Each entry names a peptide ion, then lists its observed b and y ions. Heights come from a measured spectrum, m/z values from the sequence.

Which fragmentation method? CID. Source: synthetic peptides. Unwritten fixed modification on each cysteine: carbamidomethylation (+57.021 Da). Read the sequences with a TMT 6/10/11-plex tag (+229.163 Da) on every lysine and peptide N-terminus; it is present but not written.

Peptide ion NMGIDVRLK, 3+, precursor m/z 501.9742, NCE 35
372.768 100 = y4++,
760.386 45 = b5,
489.360 3 = y2,
376.276 2 = y1

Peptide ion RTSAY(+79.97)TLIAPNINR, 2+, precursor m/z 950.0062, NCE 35
910.547 100 = y8,
684.379 93 = y6,
613.342 83 = y5,
1286.671 76 = b9,
1215.634 74 = b8,
1513.741 19 = y13,
797.463 18 = y7,
888.418 15 = b5,
386.271 13 = b1,
1102.550 13 = b7,
1412.693 13 = y12,
862.950 12 = b13++,
1325.661 12 = y11,
1011.595 10 = y9,
1724.893 9 = b13,
1254.624 6 = y10,
574.351 5 = b3,
805.929 5 = b12++,
487.319 4 = b2,
645.388 4 = b4,
1497.766 4 = b11,
402.246 3 = y3,
516.289 3 = y4,
551.778 3 = b7++,
627.816 3 = y10++,
643.839 3 = b9++,
663.334 3 = y11++,
749.387 3 = b11++,
989.465 3 = b6,
1383.724 3 = b10,
1610.850 3 = b12,
455.777 2 = y8++,
608.320 2 = b8++,
506.301 1 = y9++,
692.365 1 = b10++

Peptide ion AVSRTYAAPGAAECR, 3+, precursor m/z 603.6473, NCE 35
737.896 100 = b13++,
760.341 51 = y7,
673.375 45 = b12++,
335.150 43 = y2,
637.856 33 = b11++,
525.301 18 = b8++,
817.912 14 = b14++,
663.288 13 = y6,
1049.594 13 = b8,
489.782 12 = b7++,
831.378 11 = y8,
380.674 9 = y7++,
573.827 9 = b9++,
754.867 8 = y14++,
902.415 7 = y9,
322.208 6 = b4++,
1166.526 6 = y11,
301.207 5 = b1,
400.276 5 = b2,
1065.478 5 = y10,
454.264 4 = b6++,
535.229 4 = y4,
602.338 4 = b10++,
606.266 4 = y5,
978.557 4 = b7,
487.308 3 = b3,
705.333 3 = y13++,
372.732 1 = b5++,
464.192 1 = y3

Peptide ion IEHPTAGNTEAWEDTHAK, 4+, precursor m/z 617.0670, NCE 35
609.356 100 = b3,
829.902 67 = y13++,
447.313 63 = y2,
794.384 51 = y12++,
343.254 44 = b1,
376.276 30 = y1,
890.921 28 = b14++,
658.328 26 = y9++,
593.806 24 = y8++,
472.297 22 = b2,
708.852 22 = y10++,
292.690 21 = y3++,
584.372 20 = y3,
675.846 20 = b11++,
880.426 19 = y14++,
765.873 15 = y11++,
558.288 14 = y7++,
673.652 13 = b16+++,
400.727 12 = y5++,
525.282 11 = b8++,
929.489 11 = y6,
404.232 10 = b5++,
640.328 10 = b10++,
697.331 10 = b17+++,
468.261 9 = b7++,
833.407 9 = b13++,
472.903 8 = y10+++,
800.446 8 = y5,
305.182 7 = b3++,
439.750 7 = b6++,
685.419 7 = y4,
665.324 6 = y16+++,
941.444 6 = b15++,
465.248 5 = y6++,
575.806 5 = b9++,
768.886 4 = b12++,
353.708 3 = b4++,
396.207 3 = y8+++,
553.604 3 = y13+++,
928.952 3 = y15++,
1115.568 3 = y7,
1186.605 3 = y8,
195.462 2 = y3+++,
310.501 2 = y6+++,
587.286 2 = y14+++,
706.409 2 = b4,
807.456 2 = b5,
878.493 1 = b6,
935.515 1 = b7

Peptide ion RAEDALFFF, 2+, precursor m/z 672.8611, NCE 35
590.322 100 = b8++,
516.787 65 = b7++,
1032.568 29 = b7,
443.253 15 = b6++,
885.499 14 = b6,
351.193 13 = b4++,
701.378 13 = b4,
313.155 10 = y2,
386.711 6 = b5++,
644.344 6 = y5,
772.415 3 = b5,
460.223 2 = y3,
586.351 2 = b3,
1179.636 2 = b8,
573.307 1 = y4

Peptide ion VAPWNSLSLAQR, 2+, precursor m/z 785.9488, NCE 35
1171.622 100 = y10,
1242.659 57 = y11,
400.276 42 = b2,
329.239 31 = b1,
888.490 10 = y8,
997.567 9 = b7,
574.331 8 = y5,
1396.779 8 = b11,
683.408 7 = b4,
687.415 7 = y6,
774.447 7 = y7,
797.451 7 = b5,
884.483 6 = b6,
1084.599 6 = b8,
1197.683 6 = b9,
1268.720 6 = b10,
1074.569 5 = y9,
621.833 4 = y11++,
487.299 3 = y4,
586.315 3 = y10++,
374.215 2 = y3,
497.328 2 = b3,
344.211 1 = y6++

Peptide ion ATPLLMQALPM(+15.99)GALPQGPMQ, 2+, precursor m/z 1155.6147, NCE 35
657.302 100 = y6,
1653.927 93 = b14,
1168.696 80 = b9,
1142.533 54 = y11,
1055.612 42 = b8,
770.387 22 = y7,
1540.843 16 = b13,
1255.617 15 = y12,
984.575 14 = b7,
725.476 9 = b5,
856.516 9 = b6,
432.191 7 = y4,
1879.038 7 = b16,
898.445 6 = y9,
1326.654 4 = y13,
1412.784 4 = b11,
1454.713 4 = y14,
612.392 3 = b4,
1585.754 3 = y15,
375.170 2 = y3,
402.255 2 = b2,
841.424 2 = y8,
1045.480 2 = y10,
1750.980 2 = b15,
1936.060 2 = b17,
1265.749 1 = b10,
1469.806 1 = b12,
1698.838 1 = y16,
1908.974 1 = y18

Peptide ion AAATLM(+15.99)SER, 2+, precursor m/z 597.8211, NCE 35
1020.523 100 = b8,
544.329 71 = b4,
657.413 62 = b5,
804.449 51 = b6,
894.435 49 = y8,
301.207 47 = b1,
372.244 33 = b2,
823.398 29 = y7,
175.119 28 = y1,
443.282 26 = b3,
891.481 23 = b7,
376.684 19 = y6++,
752.361 17 = y6,
391.194 15 = y3,
538.229 10 = y4,
304.162 9 = y2,
651.313 9 = y5,
447.721 7 = y8++,
269.618 5 = y4++,
412.203 5 = y7++

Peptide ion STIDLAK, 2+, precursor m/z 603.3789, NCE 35
646.361 100 = b4,
560.397 97 = y3,
376.276 40 = y1,
675.424 26 = y4,
447.313 19 = y2,
531.334 15 = b3,
830.482 15 = b6,
788.508 14 = y5,
759.445 13 = b5,
889.556 12 = y6,
418.250 10 = b2,
317.202 8 = b1,
394.758 2 = y5++,
338.216 1 = y4++

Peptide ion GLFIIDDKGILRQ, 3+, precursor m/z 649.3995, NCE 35
472.316 100 = y6++,
529.346 93 = y4,
888.539 60 = b6,
1003.566 52 = b7,
709.426 32 = b9++,
822.510 26 = b11++,
765.968 20 = b10++,
660.428 16 = b4,
547.344 15 = b3,
680.916 15 = b8++,
773.512 15 = b5,
830.503 14 = y12++,
400.276 9 = b2,
586.367 7 = y5,
587.343 7 = y8++,
700.427 7 = y10++,
287.192 5 = b1,
943.625 5 = y6,
900.561 4 = b12++,
303.178 2 = y2,
416.262 2 = y3,
1058.652 2 = y7,
1173.679 1 = y8

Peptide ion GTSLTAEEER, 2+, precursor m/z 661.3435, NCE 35
1018.525 100 = b8,
889.483 67 = b7,
304.162 63 = y2,
1147.568 37 = b9,
433.204 28 = y3,
760.440 28 = b6,
689.403 26 = b5,
588.355 21 = b4,
633.284 15 = y5,
734.332 13 = y6,
287.192 12 = b1,
475.271 12 = b3,
934.448 12 = y8,
847.416 8 = y7,
388.239 7 = b2,
1035.495 7 = y9,
562.247 4 = y4,
367.669 2 = y6++

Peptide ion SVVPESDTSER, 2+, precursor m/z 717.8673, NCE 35
920.396 100 = y8,
492.241 99 = y4,
515.339 90 = b3,
943.493 87 = b7,
416.271 49 = b2,
694.300 34 = y6,
1019.464 27 = y9,
741.434 25 = b5,
317.202 21 = b1,
1118.532 16 = y10,
1260.616 16 = b10,
1044.541 7 = b8,
828.466 4 = b6,
1131.573 4 = b9,
304.162 2 = y2,
391.194 2 = y3,
612.392 2 = b4,
823.343 2 = y7,
607.268 1 = y5

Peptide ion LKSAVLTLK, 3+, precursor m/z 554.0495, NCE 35
479.328 100 = b5++,
429.794 50 = b4++,
535.871 49 = b6++,
586.394 43 = b7++,
590.407 41 = y3,
703.492 38 = y4,
376.276 27 = y1,
489.360 23 = y2,
802.560 15 = y5,
659.447 13 = y8++,
394.276 11 = b3++,
350.760 8 = b2++,
642.936 8 = b8++,
343.254 4 = b1,
480.818 3 = y7++,
957.650 3 = b5,
960.629 3 = y7,
858.581 2 = b4,
873.597 2 = y6,
1070.734 2 = b6,
1171.781 1 = b7

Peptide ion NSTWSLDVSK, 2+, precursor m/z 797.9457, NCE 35
562.376 100 = y3,
1033.515 85 = b7,
790.487 32 = y5,
877.519 32 = y6,
463.308 27 = y2,
677.403 23 = y4,
1063.599 19 = y7,
532.293 18 = b3,
376.276 17 = y1,
718.372 17 = b4,
1132.584 14 = b8,
344.213 12 = b1,
918.488 12 = b6,
431.245 10 = b2,
1164.646 10 = y8,
1251.678 9 = y9,
805.404 8 = b5,
1219.616 6 = b9